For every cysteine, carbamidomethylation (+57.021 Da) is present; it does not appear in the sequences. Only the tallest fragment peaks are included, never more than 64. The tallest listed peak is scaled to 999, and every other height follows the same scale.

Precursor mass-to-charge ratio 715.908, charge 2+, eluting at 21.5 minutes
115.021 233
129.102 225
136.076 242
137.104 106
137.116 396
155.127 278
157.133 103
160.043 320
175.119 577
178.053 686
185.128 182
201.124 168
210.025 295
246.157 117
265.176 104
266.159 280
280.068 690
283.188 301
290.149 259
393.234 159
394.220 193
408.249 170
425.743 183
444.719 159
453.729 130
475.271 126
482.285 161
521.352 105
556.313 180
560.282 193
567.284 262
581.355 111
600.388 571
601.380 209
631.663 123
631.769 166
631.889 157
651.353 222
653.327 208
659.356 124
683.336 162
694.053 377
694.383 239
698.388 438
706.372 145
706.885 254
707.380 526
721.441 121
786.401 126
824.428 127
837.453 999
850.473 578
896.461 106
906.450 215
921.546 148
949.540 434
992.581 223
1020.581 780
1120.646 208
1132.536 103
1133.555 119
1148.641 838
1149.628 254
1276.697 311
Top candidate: LR(+10)LQAEEVAQQK(+8) [99%]
Chemical formula: C48[13C]12H105N13[15N]6O20; Calculated monoisotopic mass: 1429.8008 Da; Explained intensity: 34%; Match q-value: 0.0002; Protein match: Plectin (PLEC, Q15149)
Peak labels: 137.12 (y1-H2O); 155.13 (y1); 265.18 (y2-H2O); 266.16 (y2-NH3); 283.19 (y2); 393.23 (y3-H2O); 394.22 (y3-NH3); 425.74 (b7^2); 475.27 (b8^2); 482.29 (y4); 521.35 (b4); 581.36 (y5); 850.47 (b7); 921.55 (a8); 949.54 (b8); 992.58 (a9); 1020.58 (b9); 1120.65 (a10); 1148.64 (b10); 1276.70 (b11)

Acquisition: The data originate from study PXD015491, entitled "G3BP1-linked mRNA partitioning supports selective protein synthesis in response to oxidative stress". Origin (species): Homo sapiens. Experimental condition: strain: PC-3; material: cells; extract: streptavidin pull-down of APEX-biotinylated proteins; silac mix: light empty-vector APEX control and heavy APEX-G3BP1. Digestion enzyme: trypsin. The mass spectrometer used was Orbitrap Fusion Lumos, with HCD as the fragmentation method.